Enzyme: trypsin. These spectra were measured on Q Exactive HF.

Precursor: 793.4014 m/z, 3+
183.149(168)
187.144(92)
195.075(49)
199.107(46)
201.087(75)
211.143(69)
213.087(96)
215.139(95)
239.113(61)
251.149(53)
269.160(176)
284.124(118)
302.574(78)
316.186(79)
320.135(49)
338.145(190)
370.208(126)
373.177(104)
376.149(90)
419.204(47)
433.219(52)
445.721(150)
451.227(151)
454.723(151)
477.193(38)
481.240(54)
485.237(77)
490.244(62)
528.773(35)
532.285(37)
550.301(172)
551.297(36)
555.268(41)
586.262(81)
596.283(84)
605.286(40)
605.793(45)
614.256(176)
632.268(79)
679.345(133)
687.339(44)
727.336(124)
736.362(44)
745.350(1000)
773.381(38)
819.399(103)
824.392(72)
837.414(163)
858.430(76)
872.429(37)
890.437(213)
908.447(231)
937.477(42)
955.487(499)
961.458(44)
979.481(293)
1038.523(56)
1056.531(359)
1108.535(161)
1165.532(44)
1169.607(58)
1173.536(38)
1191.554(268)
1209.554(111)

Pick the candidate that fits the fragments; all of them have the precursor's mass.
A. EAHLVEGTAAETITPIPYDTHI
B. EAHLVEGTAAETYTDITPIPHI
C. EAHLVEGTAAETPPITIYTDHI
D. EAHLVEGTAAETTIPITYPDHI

A. In terms of matched b and y ions, the counts are 25 for A, 17 for B, 18 for C and 22 for D.

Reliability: very strong, 99%
Assignments: 269.16 y2 | 370.21 y3 | 485.24 y4 | 745.35 y6 | 373.18 y6^2 | 858.43 y7 | 955.49 y8 | 1056.53 y9 | 528.77 y9^2 | 1169.61 y10 | 201.09 b2 | 338.15 b3 | 451.23 b4 | 550.30 b5 | 679.35 b6 | 736.36 b7 | 837.41 b8 | 419.20 b8^2 | 908.45 b9 | 454.72 b9^2 | 979.48 b10 | 490.24 b10^2 | 1108.54 b11 | 1209.55 b12 | 605.29 b12^2 | 251.15 y2-H2O | 727.34 y6-H2O | 937.48 y8-H2O | 1038.52 y9-H2O | 320.14 b3-H2O | 433.22 b4-H2O | 532.29 b5-H2O | 819.40 b8-H2O | 890.44 b9-H2O | 445.72 b9-H2O^2 | 961.46 b10-H2O | 481.24 b10-H2O^2 | 1191.55 b12-H2O | 596.28 b12-H2O^2 | 183.15 internal PI-CO | 187.14 internal TI-CO | 199.11 internal TP | 211.14 internal PI | 215.14 internal TI | 239.11 internal TH | 316.19 internal TIT | 376.15 internal PYD | 477.19 internal PYDT | 614.26 internal PYDTH